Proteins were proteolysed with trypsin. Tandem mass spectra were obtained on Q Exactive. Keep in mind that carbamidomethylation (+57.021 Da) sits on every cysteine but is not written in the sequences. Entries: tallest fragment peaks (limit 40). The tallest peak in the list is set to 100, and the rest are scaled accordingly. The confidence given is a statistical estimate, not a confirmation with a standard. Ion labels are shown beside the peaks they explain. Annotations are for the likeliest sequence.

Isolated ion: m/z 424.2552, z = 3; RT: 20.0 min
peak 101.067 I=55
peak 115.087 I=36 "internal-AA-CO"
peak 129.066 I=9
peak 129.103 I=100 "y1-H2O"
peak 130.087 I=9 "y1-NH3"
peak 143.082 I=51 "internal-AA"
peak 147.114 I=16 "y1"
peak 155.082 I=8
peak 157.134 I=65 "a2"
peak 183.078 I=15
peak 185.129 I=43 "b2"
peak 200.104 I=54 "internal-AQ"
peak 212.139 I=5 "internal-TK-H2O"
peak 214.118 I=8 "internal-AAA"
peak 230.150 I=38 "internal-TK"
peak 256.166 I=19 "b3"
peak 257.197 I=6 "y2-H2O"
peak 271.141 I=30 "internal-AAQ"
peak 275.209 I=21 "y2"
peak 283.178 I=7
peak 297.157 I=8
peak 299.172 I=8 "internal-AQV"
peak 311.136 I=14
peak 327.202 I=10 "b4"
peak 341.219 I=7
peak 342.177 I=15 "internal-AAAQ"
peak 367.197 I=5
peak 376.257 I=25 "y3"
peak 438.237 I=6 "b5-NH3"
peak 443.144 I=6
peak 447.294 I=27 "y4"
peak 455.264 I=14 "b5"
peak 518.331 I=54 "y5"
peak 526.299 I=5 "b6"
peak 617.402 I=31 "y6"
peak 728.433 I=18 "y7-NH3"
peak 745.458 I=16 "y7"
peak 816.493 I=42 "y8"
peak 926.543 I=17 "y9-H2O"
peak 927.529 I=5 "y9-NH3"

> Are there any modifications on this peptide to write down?
No modification to report.

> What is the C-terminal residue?
Lysine [K].

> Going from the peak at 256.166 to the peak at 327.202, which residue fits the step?
The step is 71.036; alanine (A) has residue mass 71.037 and matches it.

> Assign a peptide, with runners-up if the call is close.
1. LAAAQAQVAATKK (0.99)

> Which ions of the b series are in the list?
b2, b3, b4, b5 and b6.

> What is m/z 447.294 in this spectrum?
m/z 447.294 is assigned as y4, that is, the last 4 residues (ATKK), charge 1+.

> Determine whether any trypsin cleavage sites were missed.
1 in total, after K12.